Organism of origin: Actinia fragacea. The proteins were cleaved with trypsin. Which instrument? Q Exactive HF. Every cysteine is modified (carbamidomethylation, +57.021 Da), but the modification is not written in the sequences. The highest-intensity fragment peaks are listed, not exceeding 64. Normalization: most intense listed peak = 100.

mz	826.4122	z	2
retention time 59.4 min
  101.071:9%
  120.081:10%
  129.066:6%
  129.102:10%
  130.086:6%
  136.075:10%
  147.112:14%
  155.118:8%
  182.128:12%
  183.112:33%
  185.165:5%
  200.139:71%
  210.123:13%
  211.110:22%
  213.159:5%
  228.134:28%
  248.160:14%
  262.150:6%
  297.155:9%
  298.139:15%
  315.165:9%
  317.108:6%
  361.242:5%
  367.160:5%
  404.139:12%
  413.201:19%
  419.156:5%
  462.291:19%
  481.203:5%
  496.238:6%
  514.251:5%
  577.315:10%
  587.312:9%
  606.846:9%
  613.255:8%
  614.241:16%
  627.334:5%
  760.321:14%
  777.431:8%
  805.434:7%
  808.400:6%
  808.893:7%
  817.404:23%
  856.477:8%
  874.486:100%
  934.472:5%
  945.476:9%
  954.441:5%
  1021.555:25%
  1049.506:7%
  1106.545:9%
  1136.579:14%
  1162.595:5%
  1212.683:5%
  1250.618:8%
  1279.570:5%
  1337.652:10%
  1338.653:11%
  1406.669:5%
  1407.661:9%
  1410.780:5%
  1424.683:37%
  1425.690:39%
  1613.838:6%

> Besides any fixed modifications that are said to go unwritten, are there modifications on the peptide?
None to report.

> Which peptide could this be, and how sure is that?
QVSSNDFPSLDTLTK
Chance of being right: 0.99
Next best: none found

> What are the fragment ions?
y8 874.486, a2 200.139, y13 13C 1425.690, y13 1424.683, b2 228.134, y9 1021.555, p-H2O++ 817.404, b2-NH3 211.110, y4 462.291, PSLD internal 413.201, b6-NH3 614.241, b3-NH3 298.139, y2 248.160, b7-H2O 760.321, y1 147.112, y10 1136.579, b2-H2O 210.123, SSND internal 404.139, y12 13C 1338.653, y1-H2O 129.102, y12 1337.652, y5 577.315, immonium F 120.081, b3-H2O 297.155, y13-NH3 1407.661, a1 101.071, b3 315.165, b6-H2O 613.255, y8-H2O 856.477, y7 777.431, y11 1250.618, SND internal 317.108, y1-NH3 130.086, PSLDT internal 514.251, y13-H2O 1406.669, y3 361.242, PSLDTL internal 627.334

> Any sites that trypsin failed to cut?
No missed cleavages.

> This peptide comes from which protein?
threonine--tRNA ligase (LOC116290783, A0A6P8HM74, Actinia tenebrosa), residues 221 to 235.

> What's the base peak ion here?
m/z 874.486 is y8: the last 8 residues (PSLDTLTK), charge 1+.

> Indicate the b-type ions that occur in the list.
b2 and b3.